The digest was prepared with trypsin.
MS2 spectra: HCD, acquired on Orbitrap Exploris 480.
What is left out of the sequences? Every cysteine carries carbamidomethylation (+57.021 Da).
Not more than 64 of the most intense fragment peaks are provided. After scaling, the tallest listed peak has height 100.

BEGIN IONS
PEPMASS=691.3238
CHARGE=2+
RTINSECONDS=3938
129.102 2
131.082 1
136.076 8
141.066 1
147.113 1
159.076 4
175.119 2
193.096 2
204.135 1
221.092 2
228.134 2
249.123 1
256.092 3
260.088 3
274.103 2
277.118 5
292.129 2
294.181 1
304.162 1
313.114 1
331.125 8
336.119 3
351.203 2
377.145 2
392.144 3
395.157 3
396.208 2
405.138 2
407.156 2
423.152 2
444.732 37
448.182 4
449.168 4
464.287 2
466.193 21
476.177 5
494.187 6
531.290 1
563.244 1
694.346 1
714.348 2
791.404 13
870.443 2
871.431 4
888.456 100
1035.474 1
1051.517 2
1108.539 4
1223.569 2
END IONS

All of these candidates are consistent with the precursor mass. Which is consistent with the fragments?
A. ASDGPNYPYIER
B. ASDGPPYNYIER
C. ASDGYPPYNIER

Choice C (ASDGYPPYNIER). Matches (b and y ions) = 8 for A, 9 for B and 15 for C.

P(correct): 99%
Peaks accounted for: 175.119 (y1) | 304.162 (y2) | 531.290 (y4) | 694.346 (y5) | 791.404 (y6) | 396.208 (y6^2+) | 888.456 (y7) | 444.732 (y7^2+) | 1051.517 (y8) | 1108.539 (y9) | 1223.569 (y10) | 159.076 (b2) | 274.103 (b3) | 331.125 (b4) | 494.187 (b5) | 870.443 (y7-H2O) | 871.431 (y7-NH3) | 141.066 (b2-H2O) | 256.092 (b3-H2O) | 313.114 (b4-H2O) | 476.177 (b5-H2O) | 131.082 (a2) | 466.193 (a5) | 193.096 (internal-GY-CO) | 221.092 (internal-GY) | 228.134 (internal-NI) | 260.088 (internal-SDG) | 336.119 (internal-DGY) | 423.152 (internal-SDGY) | 714.348 (internal-PPYNIE) | 136.076 (imm(Y))